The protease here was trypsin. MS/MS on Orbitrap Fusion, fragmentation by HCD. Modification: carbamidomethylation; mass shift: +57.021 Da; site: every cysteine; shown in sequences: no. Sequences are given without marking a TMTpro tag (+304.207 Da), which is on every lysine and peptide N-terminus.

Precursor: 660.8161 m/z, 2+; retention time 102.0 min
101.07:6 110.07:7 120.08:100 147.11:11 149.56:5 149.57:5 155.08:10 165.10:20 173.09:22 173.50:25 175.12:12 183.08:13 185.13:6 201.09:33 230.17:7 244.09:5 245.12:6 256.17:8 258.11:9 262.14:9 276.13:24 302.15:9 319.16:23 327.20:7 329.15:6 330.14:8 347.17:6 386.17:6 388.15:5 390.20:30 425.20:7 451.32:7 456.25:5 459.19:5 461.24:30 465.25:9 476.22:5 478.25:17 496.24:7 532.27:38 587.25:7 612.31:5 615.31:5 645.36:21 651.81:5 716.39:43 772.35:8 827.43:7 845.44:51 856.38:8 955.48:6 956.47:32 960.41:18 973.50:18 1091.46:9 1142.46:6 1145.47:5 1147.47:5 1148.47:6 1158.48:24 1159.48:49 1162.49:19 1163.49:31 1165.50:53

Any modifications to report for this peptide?
No.

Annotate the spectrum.
ion	m/z
imm F	120.08
y1+	175.12
y2-NH3+	245.12
b1+	465.25
b2+	612.31
precursor-H2O++	651.81
b3+	772.35
y7+	856.38
b5+	960.41

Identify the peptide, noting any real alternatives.
1. CFCMGVSR | 0.99

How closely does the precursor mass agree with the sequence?
The computed m/z is 660.8127; the error is therefore +5.1 ppm.

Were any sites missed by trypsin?
Missed sites: 0.

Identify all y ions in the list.
y1 and y7.